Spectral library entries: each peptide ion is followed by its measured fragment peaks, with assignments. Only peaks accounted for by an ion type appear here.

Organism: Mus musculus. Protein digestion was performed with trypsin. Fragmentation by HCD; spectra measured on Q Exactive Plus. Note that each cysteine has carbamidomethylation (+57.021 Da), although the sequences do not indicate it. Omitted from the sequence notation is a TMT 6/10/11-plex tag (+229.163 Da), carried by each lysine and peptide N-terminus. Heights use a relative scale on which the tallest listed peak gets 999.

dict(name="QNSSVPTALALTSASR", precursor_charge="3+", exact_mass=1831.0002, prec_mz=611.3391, mzs=[157.133, 158.092, 171.112, 175.118, 181.097, 185.128, 199.107, 230.169, 245.124, 252.133, 256.164, 262.150, 270.144, 286.175, 316.160, 333.188, 358.228, 383.228, 420.219, 454.266, 472.272, 521.266, 559.302, 618.338, 628.323, 634.349, 646.333, 705.386, 717.407, 727.391, 745.401, 818.470, 889.506, 990.554, 1014.537, 1069.593, 1087.606], intensities=[130, 130, 256, 371, 653, 144, 277, 634, 154, 460, 60, 82, 278, 52, 55, 108, 210, 72, 260, 56, 138, 433, 230, 221, 437, 490, 916, 521, 303, 183, 999, 230, 170, 126, 120, 59, 183], assignment=["AL-CO internal", "y1-NH3", "PT-CO internal", "y1", "PT-H2O internal", "AL internal", "PT internal", "whole tag", "y2-NH3", "y5-H2O 2+", "ALA internal", "y2", "PTA internal", "TAL internal", "y3-NH3", "y3", "b1", "PTAL internal", "y4", "PTALA internal", "b2", "y5", "b3", "a4", "b4-H2O", "y6", "b4", "y7", "a5", "b5-H2O", "b5", "y8", "y9", "y10", "b8", "y11-H2O", "y11"])
How sure: 99%

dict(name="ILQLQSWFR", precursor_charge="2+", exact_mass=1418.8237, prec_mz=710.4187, mzs=[101.071, 112.087, 120.081, 158.092, 159.091, 175.118, 230.169, 305.159, 315.258, 343.253, 456.336, 584.395, 697.477, 825.536, 836.438, 912.569, 964.488, 1077.579], intensities=[43, 39, 295, 105, 200, 391, 999, 88, 214, 300, 147, 201, 79, 104, 44, 66, 61, 121], assignment=["immonium Q", "immonium R-NH3", "immonium F", "y1-NH3", "immonium W", "y1", "whole tag", "y2-NH3", "a1", "b1", "b2", "b3", "b4", "b5", "y6", "b6", "y7", "y8"])
How sure: 99%

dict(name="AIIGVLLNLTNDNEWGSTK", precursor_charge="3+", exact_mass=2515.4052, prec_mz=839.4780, mzs=[159.092, 187.144, 197.129, 199.180, 200.139, 215.139, 216.098, 226.082, 227.175, 228.134, 230.077, 230.170, 244.093, 273.212, 301.207, 331.125, 341.218, 376.276, 386.296, 414.291, 459.313, 477.324, 527.375, 564.355, 584.396, 621.377, 655.469, 683.465, 796.549, 807.455, 909.633, 918.485, 936.492, 1023.678, 1050.540, 1136.765], intensities=[486, 31, 86, 73, 62, 31, 29, 27, 31, 198, 81, 632, 80, 55, 212, 34, 87, 392, 63, 375, 28, 275, 197, 216, 556, 860, 168, 999, 725, 388, 233, 35, 74, 159, 63, 35], assignment=["immonium W", "LT-CO internal", "LT-H2O internal", "II-CO internal", "LN-CO internal", "LT internal", "TN internal", "NE-H2O internal", "II internal", "LN internal", "ND internal", "whole tag", "NE internal", "a1", "b1", "TND internal", "LLN internal", "y1", "a2", "b2", "y2-H2O", "y2", "b3", "y3", "b4", "y4", "a5", "b5", "b6", "y5", "b7", "y6-H2O", "y6", "b8", "y7", "b9"])
How sure: 90%

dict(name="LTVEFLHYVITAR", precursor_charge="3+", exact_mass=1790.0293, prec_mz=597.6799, mzs=[102.055, 110.071, 120.080, 136.075, 158.092, 173.091, 175.118, 229.128, 230.169, 235.143, 263.137, 273.133, 301.128, 315.258, 330.175, 343.252, 347.202, 400.196, 426.290, 430.241, 444.299, 460.286, 515.369, 535.313, 543.368, 559.353, 644.413, 672.409, 722.416, 791.481, 819.477, 842.448, 859.470, 904.565, 932.559, 972.556], intensities=[29, 999, 381, 162, 74, 23, 160, 19, 180, 51, 72, 64, 77, 23, 54, 109, 58, 20, 23, 94, 99, 99, 18, 75, 108, 286, 66, 511, 369, 61, 361, 23, 120, 19, 217, 20], assignment=["immonium E", "immonium H", "immonium F", "immonium Y", "y1-NH3", "TA internal", "y1", "y2-NH3", "whole tag", "YV-CO internal", "YV internal", "HY-CO internal", "HY internal", "a1", "y3-NH3", "b1", "y3", "HYV internal", "b2-H2O", "y7 2+", "b2", "y4", "a3", "b7 2+", "b3", "y5", "a4", "b4", "y6", "a5", "b5", "y7-NH3", "y7", "a6", "b6", "y8"])
How sure: 99%

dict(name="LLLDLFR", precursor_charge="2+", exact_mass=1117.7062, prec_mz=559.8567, mzs=[112.087, 120.080, 158.092, 175.118, 227.174, 229.118, 230.169, 233.164, 261.158, 305.159, 315.257, 322.186, 342.200, 343.253, 435.269, 456.336, 569.420, 663.379, 684.445, 776.464, 797.525], intensities=[76, 468, 214, 818, 29, 55, 991, 98, 53, 257, 184, 80, 117, 390, 773, 250, 143, 64, 999, 143, 167], assignment=["immonium R-NH3", "immonium F", "y1-NH3", "y1", "LL internal", "LD internal", "whole tag", "LF-CO internal", "LF internal", "y2-NH3", "a1", "y2", "LLD internal", "b1", "y3", "b2", "b3", "y5", "b4", "y6", "b5"])
How sure: 95%